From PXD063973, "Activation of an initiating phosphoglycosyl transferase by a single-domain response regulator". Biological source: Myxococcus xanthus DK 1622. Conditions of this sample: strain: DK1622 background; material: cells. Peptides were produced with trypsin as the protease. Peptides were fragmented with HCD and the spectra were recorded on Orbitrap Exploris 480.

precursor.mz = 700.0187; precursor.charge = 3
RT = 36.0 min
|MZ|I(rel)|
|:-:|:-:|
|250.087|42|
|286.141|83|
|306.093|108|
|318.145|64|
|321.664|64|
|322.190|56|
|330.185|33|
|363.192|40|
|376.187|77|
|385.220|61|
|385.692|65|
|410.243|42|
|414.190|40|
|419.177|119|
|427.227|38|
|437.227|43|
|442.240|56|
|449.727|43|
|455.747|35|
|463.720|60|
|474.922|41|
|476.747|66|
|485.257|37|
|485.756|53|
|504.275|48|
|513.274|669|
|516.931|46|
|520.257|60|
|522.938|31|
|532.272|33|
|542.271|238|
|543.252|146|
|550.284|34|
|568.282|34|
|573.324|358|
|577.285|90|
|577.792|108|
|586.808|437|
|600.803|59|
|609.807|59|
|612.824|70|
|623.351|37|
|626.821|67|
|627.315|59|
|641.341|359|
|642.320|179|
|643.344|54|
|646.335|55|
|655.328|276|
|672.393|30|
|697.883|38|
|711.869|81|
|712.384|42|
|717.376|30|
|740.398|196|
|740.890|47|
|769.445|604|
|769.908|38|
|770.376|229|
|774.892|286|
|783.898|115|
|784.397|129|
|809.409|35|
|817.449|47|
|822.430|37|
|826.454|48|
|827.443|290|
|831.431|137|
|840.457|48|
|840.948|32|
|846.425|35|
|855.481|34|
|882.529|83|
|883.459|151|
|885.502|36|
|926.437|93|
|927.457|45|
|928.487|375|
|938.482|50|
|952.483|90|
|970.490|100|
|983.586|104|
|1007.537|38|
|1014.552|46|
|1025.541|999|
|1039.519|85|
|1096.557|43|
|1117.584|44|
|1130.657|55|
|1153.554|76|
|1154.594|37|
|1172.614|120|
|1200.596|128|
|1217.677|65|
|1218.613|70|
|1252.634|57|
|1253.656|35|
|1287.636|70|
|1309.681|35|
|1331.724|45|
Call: PGGARDEGSVLGGVGLGSLLGDD (99%)
PTMs: none | Elemental formula: C87H144N26O34 | Theoretical neutral mass: 2097.0338 Da | Mass error: +0.2 ppm | Share of listed intensity explained: 21% | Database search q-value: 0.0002 | Source protein: TIGR00266 family protein (MXAN_0412, Q1DF90) | Taxon: Myxococcus xanthus | Measured neutral mass: 2097.034 Da
Fragment assignments:
m/z 306.093: y3
m/z 419.177: y4
m/z 532.272: y5
m/z 846.425: y9
m/z 1172.614: y13
m/z 414.190: b9 2+
m/z 926.437: b10
m/z 463.720: b10 2+
m/z 1039.519: b11
m/z 520.257: b11 2+
m/z 1096.557: b12
m/z 1153.554: b13
m/z 577.285: b13 2+
m/z 1252.634: b14
m/z 626.821: b14 2+
m/z 655.328: b15 2+
m/z 711.869: b16 2+
m/z 783.898: b18 2+
m/z 1154.594: y13-H2O
m/z 1253.656: y14-H2O
m/z 568.282: b13-H2O 2+
m/z 646.335: b15-H2O 2+
m/z 774.892: b18-H2O 2+
m/z 831.431: b19-H2O 2+
m/z 784.397: b18 2+ M+1